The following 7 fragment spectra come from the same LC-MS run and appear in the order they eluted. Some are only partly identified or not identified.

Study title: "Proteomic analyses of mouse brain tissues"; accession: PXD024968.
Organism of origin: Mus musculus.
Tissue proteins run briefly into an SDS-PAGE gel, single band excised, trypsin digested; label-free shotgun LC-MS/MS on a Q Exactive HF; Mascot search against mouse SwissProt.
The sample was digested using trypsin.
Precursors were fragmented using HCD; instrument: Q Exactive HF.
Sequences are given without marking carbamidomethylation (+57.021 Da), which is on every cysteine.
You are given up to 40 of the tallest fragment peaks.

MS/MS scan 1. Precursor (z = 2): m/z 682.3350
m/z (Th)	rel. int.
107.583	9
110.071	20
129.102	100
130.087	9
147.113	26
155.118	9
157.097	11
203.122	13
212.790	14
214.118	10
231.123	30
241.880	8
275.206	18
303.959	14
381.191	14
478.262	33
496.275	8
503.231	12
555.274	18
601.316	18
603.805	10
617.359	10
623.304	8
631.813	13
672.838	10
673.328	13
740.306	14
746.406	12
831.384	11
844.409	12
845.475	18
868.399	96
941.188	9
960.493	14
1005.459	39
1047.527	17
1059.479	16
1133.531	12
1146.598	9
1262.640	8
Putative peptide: VMKHPTDLDASK + a sodium ion in place of a proton (+21.982 Da) (site open) - 0.40; else something else - 0.60
Neutral mass: 1362.655 Da
What each peak is:
- immonium H, 110.071
- y1-H2O+, 129.102
- y1-NH3+, 130.087
- y1+, 147.113
- a2+, 203.122
- b4-H2O+, 478.262
- b4+, 496.275
- y9++, 503.231
- y5+, 555.274
- p-H2O++, 673.328
- y8+, 868.399
- y9+, 1005.459
- b9+, 1059.479

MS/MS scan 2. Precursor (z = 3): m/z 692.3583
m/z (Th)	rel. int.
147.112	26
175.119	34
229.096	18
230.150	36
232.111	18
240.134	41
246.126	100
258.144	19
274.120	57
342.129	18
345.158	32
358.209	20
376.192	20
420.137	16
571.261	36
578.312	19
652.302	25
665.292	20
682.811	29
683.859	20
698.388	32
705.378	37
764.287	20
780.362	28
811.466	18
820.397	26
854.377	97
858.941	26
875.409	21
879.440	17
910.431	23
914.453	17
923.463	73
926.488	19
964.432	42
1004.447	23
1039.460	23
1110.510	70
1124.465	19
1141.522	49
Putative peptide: TKEEEQQRLIN[Deamidated]ELSTQK - 0.85; else something else - 0.15
Formula: C86H147N25O34
Precursor mass error: -0.6 ppm
Neutral mass: 2074.053 Da
What each peak is:
- y1+, 147.112
- b2+, 230.150
- y2-NH3+, 258.144
- y3-H2O+, 358.209
- y6+, 705.378
- y7+, 820.397
- y14++, 858.941
- y15-H2O++, 914.453
- y15++, 923.463

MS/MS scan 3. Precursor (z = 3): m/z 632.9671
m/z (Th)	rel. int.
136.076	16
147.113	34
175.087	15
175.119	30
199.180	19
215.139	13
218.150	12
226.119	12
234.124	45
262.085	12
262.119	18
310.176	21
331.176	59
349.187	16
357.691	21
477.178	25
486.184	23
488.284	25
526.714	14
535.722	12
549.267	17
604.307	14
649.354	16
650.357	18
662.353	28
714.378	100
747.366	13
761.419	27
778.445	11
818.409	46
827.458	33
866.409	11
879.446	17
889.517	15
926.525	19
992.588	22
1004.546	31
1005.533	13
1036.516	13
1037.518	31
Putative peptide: unassigned
Neutral mass: 1895.879 Da

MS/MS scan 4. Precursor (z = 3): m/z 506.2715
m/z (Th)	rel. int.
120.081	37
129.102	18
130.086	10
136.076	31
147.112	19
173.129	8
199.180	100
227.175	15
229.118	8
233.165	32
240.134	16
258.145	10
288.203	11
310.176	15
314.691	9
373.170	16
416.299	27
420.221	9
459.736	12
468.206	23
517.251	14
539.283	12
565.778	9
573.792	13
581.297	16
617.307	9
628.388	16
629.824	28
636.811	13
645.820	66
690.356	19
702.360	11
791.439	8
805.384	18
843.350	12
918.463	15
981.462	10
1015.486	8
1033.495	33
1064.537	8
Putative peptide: unidentified
Neutral mass: 1515.793 Da

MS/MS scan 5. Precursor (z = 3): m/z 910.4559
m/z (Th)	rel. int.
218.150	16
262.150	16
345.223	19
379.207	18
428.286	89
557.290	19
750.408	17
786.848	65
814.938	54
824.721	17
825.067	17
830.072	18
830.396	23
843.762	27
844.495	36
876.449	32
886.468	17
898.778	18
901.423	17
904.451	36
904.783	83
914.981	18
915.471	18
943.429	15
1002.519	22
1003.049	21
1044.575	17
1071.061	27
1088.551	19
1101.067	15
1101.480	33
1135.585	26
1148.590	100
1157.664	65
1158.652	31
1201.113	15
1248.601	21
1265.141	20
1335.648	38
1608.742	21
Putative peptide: IQHELEEAEERADIAESQVNKLR plus a sodium ion in place of a proton (+21.982 Da), site not determined - 0.20; else LQHELEEAEERADIAESQVNKLR with a sodium ion in place of a proton (+21.982 Da) (unlocalised) - 0.20; else something else - 0.60
These differ only by I and L, which have the same mass.
Neutral mass: 2728.346 Da
What each peak is (top candidate):
- b3+, 379.207
- y13++, 750.408
- b13++, 786.848
- y14++, 814.938
- y21+++, 830.072
- y7+, 844.495
- p-H2O+++, 904.451
- p-NH3+++, 904.783
- y16++, 914.981
- b16++, 943.429
- y9+, 1044.575
- b9+, 1101.480
- y10+, 1157.664

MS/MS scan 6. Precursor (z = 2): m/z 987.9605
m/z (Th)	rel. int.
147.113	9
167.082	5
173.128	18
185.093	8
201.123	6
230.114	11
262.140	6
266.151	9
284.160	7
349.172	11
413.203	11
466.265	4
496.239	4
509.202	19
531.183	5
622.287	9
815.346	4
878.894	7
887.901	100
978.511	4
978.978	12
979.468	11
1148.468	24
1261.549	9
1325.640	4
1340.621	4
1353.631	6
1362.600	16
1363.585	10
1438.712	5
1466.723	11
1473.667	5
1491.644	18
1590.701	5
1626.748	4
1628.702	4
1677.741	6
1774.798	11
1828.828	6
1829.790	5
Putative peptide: no confident match
Neutral mass: 1973.906 Da

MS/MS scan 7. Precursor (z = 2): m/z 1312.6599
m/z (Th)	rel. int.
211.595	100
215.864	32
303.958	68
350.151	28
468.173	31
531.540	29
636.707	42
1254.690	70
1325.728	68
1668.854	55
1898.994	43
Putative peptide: WYFEVMVDEVAPFLTAQATHLR as its M+1 isotope - 0.60; else something else - 0.40
Neutral mass: 2623.305 Da (M+1 peak)
What each peak is:
- b2+, 350.151
- y11+, 1254.690
- y12+, 1325.728
- y15+, 1668.854
- y17+, 1898.994